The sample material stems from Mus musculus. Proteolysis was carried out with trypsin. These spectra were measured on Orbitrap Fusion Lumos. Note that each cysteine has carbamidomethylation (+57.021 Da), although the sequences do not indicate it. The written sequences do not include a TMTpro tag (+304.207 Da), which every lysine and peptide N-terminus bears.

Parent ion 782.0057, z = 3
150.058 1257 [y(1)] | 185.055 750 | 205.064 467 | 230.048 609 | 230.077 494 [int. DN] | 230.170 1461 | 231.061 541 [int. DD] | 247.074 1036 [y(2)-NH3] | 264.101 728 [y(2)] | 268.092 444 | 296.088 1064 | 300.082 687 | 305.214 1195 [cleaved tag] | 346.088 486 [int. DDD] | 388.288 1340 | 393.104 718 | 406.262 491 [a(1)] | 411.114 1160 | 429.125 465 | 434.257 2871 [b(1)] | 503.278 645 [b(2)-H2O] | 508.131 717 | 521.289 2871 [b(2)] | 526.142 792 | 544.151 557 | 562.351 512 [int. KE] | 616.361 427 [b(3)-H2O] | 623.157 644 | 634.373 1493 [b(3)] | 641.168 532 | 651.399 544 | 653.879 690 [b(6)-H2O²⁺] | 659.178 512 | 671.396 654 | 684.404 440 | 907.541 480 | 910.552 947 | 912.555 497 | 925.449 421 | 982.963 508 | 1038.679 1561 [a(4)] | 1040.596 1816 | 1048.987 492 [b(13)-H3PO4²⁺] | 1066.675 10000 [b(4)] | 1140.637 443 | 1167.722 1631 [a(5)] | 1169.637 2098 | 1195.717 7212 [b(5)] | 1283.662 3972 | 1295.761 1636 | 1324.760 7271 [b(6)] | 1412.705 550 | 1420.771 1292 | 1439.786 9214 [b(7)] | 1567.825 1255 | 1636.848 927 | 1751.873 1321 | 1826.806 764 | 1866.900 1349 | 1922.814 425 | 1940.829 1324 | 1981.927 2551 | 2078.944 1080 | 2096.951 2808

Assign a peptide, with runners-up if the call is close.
{"ESLKEEDES(ph)DDDNM": "confident"}

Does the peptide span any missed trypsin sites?
1 found, after K4.

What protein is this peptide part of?
Proteasome subunit alpha type-3 (Psma3, O70435), residues 242 to 255.

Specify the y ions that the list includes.
y1 and y2.

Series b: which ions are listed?
b1, b2, b3, b4, b5, b6 and b7.